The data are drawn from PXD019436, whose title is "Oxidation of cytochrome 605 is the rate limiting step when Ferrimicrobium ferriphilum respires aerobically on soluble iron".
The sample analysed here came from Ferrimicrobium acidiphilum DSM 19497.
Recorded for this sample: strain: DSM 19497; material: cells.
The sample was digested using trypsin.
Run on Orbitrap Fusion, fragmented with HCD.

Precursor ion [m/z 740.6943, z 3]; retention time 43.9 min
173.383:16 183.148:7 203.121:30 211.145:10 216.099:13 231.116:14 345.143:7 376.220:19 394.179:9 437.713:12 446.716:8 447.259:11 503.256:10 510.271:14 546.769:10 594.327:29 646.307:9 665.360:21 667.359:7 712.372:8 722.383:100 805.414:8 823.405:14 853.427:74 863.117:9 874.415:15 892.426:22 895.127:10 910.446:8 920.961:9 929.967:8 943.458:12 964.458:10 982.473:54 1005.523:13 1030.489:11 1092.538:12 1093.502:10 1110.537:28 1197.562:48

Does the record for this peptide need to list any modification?
None.

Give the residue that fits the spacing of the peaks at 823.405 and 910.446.
The match is serine (S): gap 87.041, residue mass 87.032.

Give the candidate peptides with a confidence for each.
1. MVYASGLTSLSQEMGAFASAAK 0.99

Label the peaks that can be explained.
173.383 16 ?
183.148 7 ?
203.121 30 a2
211.145 10 ?
216.099 13 SQ internal
231.116 14 b2
345.143 7 SQE internal
376.220 19 y4
394.179 9 b3
437.713 12 ?
446.716 8 ?
447.259 11 y5
503.256 10 ?
510.271 14 ?
546.769 10 y11-H2O²⁺
594.327 29 y6
646.307 9 ?
665.360 21 y7
667.359 7 ?
712.372 8 ?
722.383 100 y8
805.414 8 ?
823.405 14 b8
853.427 74 y9
863.117 9 ?
874.415 15 ?
892.426 22 b9-H2O
895.127 10 ?
910.446 8 b9
920.961 9 ?
929.967 8 ?
943.458 12 ?
964.458 10 y10-H2O
982.473 54 y10
1005.523 13 b10-H2O
1030.489 11 ?
1092.538 12 b11-H2O
1093.502 10 y11-NH3
1110.537 28 b11
1197.562 48 y12

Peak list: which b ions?
b2, b3, b8, b9 and b11.

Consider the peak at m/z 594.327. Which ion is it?
The peak at m/z 594.327 belongs to y6, i.e. the last 6 residues (FASAAK), charge 1+.

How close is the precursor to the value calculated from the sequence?
The m/z calculates to 740.6940, so the error is +0.4 ppm.

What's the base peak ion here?
Peak at m/z 722.383, assigned y8: the last 8 residues (GAFASAAK), charge 1+.